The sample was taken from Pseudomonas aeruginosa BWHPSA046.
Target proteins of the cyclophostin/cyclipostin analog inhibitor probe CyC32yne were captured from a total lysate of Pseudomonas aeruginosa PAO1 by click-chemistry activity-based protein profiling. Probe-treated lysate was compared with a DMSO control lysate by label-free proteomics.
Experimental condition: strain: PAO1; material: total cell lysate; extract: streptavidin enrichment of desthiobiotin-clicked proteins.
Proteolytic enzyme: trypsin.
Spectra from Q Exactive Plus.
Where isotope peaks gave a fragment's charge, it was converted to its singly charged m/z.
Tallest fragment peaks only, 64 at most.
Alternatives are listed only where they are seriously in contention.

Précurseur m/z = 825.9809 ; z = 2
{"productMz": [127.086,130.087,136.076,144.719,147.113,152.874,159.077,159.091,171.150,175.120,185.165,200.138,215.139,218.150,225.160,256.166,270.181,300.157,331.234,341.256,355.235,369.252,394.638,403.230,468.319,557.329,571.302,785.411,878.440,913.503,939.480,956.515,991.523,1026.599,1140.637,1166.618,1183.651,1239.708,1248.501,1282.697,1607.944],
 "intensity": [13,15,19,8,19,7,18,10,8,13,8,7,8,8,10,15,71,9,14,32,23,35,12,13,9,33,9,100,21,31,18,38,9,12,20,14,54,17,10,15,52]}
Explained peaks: 147.113: y1; 218.150: y2; 331.234: y3; 557.329: y5; 785.411: y8; 956.515: y9; 1183.651: y11; 1282.697: y12; 270.181: b3; 369.252: b4; 468.319: b5; 130.087: y1-17; 200.138: y2-18; 939.480: y9-17; 1166.618: y11-17; 341.256: a4; 256.166: int GVV; 355.235: int GVVV
Match: IGVVVNLK(carb)GGNPELAK (90%)
PTMs: carbamylation on K8; Chemical formula: C73H127N21O22; Precursor error: +0.5 ppm; Intensity explained: 61%; Source protein: Elongation factor Ts (tsf, O82851); Location: 154-169; Order not shown by the fragments: I1-V3, N6-L7, G9-N11, P12-E13